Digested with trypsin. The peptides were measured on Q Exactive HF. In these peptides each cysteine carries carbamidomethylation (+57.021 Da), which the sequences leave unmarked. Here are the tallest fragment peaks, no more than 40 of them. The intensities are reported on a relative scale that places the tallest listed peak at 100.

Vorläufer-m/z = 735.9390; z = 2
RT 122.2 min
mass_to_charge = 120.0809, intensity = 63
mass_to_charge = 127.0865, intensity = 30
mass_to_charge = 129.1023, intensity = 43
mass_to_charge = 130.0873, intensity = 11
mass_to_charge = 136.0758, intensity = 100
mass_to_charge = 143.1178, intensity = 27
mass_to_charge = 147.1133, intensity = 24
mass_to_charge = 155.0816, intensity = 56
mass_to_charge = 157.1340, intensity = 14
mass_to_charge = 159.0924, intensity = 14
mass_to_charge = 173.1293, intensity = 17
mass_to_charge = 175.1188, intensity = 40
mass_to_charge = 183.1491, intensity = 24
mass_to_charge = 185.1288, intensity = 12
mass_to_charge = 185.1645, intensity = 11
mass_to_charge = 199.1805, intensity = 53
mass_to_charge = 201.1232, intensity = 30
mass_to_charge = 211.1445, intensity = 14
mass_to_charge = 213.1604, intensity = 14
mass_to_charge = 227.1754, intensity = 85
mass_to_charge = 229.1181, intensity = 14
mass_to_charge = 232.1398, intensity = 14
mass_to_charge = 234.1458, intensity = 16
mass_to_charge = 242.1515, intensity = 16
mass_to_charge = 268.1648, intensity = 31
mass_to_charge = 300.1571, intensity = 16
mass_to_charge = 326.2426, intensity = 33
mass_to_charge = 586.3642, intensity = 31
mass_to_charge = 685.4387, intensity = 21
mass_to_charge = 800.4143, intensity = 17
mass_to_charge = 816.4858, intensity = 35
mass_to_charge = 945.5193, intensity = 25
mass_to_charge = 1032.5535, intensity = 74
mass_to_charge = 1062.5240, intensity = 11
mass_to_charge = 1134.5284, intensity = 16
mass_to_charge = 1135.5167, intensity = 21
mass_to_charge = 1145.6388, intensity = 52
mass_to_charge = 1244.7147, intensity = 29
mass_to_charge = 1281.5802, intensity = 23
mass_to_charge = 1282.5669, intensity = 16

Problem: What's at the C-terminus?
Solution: R = arginine.

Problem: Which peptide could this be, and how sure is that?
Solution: {"ILVLSEMVGAIIGR": "99%"}

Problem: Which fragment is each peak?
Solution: 175.1188 -> y1, 232.1398 -> y2, 586.3642 -> y6, 685.4387 -> y7, 816.4858 -> y8, 945.5193 -> y9, 1032.5535 -> y10, 1145.6388 -> y11, 1244.7147 -> y12, 227.1754 -> b2, 326.2426 -> b3, 199.1805 -> a2, 157.1340 -> internal AI-CO, 173.1293 -> internal LS-CO, 185.1288 -> internal AI, 185.1645 -> internal LV-CO, 201.1232 -> internal LS, 213.1604 -> internal LV, 242.1515 -> internal GAI